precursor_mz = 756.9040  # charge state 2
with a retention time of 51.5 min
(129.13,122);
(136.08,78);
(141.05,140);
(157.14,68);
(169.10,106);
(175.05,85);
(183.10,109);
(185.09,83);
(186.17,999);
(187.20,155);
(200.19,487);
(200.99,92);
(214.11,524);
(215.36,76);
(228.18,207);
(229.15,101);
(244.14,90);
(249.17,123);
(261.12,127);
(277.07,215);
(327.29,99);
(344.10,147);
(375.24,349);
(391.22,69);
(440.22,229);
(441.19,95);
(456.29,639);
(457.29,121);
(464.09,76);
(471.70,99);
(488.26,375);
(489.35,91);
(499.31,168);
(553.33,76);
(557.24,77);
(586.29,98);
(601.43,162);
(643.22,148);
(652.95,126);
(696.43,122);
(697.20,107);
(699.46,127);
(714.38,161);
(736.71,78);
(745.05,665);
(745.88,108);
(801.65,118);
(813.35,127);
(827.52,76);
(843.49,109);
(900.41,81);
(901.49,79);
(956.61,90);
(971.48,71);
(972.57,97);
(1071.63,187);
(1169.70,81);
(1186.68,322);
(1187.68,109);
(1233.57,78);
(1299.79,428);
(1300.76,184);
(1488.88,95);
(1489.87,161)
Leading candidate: NVIDDLNQILNNK (0.99)
Elemental formula: C64H109N19O23
Monoisotopic mass: 1511.7944 Da
Error: -0.6 ppm
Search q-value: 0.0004
Protein: Chemotaxis protein CheA (Ccel_2027, B8I3N0)
Residues: 116-128
Observed mass: 1511.793 Da
Residues whose order the peaks leave open: N1-V2, N7-Q8, N12-K13
Ion assignments: a2 (186.17), b2 (214.11), y11 (1299.79), y4 (488.26), y3 (375.24), y10 (1186.68), y9 (1071.63), y11 M+1 (1300.76), y5 (601.43), y2 (261.12), y1-H2O (129.13), y10 M+1 (1187.68), y7 (843.49), b3 (327.29), y4 M+1 (489.35), y2-NH3 (244.14), y8 (956.61), y10-NH3 (1169.70), b5 (557.24)

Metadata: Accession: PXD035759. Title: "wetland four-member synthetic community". Sample conditions: organism: Ruminiclostridium cellulolyticum + Desulfovibrio vulgaris + Methanospirillum hungatei + Methanosaeta concilii; strain: H10 + Hildenborough + JF-1 + GP6; material: cells (quad-culture cell pellet); medium: modified VM medium with 10 g/L cellulose. The protein sample was treated with trypsin for digestion. Fragment spectra were generated by HCD and measured on LTQ Orbitrap Elite. Fragments were measured at unit resolution, so match them within 0.5 m/z.